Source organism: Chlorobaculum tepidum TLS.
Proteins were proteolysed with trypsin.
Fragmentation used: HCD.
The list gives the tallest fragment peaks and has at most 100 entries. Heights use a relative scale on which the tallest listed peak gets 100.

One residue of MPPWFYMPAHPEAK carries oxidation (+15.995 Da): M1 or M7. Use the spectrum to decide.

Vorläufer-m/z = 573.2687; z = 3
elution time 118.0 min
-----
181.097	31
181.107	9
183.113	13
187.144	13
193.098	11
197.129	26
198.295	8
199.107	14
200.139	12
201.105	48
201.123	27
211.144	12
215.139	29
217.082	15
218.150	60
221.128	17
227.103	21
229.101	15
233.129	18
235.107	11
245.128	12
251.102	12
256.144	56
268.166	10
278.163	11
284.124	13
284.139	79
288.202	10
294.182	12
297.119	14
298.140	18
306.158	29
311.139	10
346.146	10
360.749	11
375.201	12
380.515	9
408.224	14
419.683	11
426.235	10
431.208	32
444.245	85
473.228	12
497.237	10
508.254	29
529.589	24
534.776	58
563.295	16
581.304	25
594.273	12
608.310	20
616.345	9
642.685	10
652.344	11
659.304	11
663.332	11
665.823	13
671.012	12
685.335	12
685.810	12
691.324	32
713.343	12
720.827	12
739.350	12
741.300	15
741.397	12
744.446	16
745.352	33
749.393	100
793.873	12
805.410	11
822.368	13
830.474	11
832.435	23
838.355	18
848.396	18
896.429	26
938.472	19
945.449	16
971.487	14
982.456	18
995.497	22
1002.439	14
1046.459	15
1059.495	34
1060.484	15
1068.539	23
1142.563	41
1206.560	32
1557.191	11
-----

For y12^2 at 745.352, y9 at 1059.495 and y10 at 1206.560, M7 gives a match and placement on M1 gives none. The modification resides on M7; written in full, MPPWFYM(ox)PAHPEAK.

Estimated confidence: firm
Peak assignments: y2 (218.150), y4 (444.245), y5 (581.304), y6 (652.344), y7 (749.393), y7^2 (375.201), y8 (896.429), y9 (1059.495), y10 (1206.560), y12^2 (745.352), y12^3 (497.237), y13^2 (793.873), y13^3 (529.589), b2 (229.101), b5 (659.304), b6 (822.368), y2-H2O (200.139), y2-NH3 (201.123), y4-H2O (426.235), y5-H2O (563.295), y8-CH4SO (832.435), y9-CH4SO (995.497), y10-CH4SO (1142.563), a2 (201.105), int. PEA (298.140), int. PAH (306.158), int. PWF (431.208), int. PWFY (594.273), int. PPWFY (691.324), int. PPWFYM(ox) (838.355)